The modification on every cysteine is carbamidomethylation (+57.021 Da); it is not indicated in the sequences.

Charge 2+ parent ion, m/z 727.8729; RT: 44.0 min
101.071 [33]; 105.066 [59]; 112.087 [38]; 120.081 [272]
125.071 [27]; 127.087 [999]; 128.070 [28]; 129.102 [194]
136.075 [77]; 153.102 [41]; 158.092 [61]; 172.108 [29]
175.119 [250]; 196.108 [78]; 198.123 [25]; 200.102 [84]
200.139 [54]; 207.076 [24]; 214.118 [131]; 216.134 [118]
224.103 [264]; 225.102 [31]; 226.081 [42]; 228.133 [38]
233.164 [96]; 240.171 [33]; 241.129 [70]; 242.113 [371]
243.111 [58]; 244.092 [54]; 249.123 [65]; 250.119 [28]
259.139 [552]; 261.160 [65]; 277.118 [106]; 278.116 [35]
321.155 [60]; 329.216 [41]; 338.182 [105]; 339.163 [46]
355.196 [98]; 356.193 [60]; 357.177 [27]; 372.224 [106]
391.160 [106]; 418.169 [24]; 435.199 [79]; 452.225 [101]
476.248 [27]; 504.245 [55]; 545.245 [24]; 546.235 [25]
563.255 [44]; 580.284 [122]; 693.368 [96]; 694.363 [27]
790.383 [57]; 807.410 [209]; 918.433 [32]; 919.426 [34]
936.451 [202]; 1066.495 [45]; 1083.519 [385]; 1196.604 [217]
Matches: {"SK(carb)IFENLQNYR": "favoured", "(carb)-SKIFENLQNYR": "outside chance"}
Measured neutral mass: 1453.731 Da
Peak labels (best match):
| m/z | ion |
|---|---|
| 175.119 | y1 |
| 338.182 | y2 |
| 452.225 | y3 |
| 580.284 | y4 |
| 693.368 | y5 |
| 807.410 | y6 |
| 936.451 | y7 |
| 1083.519 | y8 |
| 1196.604 | y9 |
| 259.139 | b2 |
| 372.224 | b3 |
| 158.092 | y1-NH3 |
| 321.155 | y2-NH3 |
| 435.199 | y3-NH3 |
| 563.255 | y4-NH3 |
| 790.383 | y6-NH3 |
| 918.433 | y7-H2O |
| 919.426 | y7-NH3 |
| 1066.495 | y8-NH3 |
| 241.129 | b2-H2O |
| 242.113 | b2-NH3 |
| 355.196 | b3-NH3 |
| 200.139 | int(NL-CO) |
| 226.081 | int(EN-H2O) |
| 228.133 | int(NL) |
| 233.164 | int(IF-CO) |
| 243.111 | int(QN) |
| 244.092 | int(EN) |
| 249.123 | int(FE-CO) |
| 261.160 | int(IF) |
| 277.118 | int(FE) |
| 356.193 | int(NLQ) |
| 357.177 | int(ENL) |
| 391.160 | int(FEN) |
| 504.245 | int(IFEN) |
| 101.071 | imm. Q |
| 112.087 | imm. R-NH3 |
| 120.081 | imm. F |
| 136.075 | imm. Y |

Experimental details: Protease used: trypsin. Fragmented by HCD.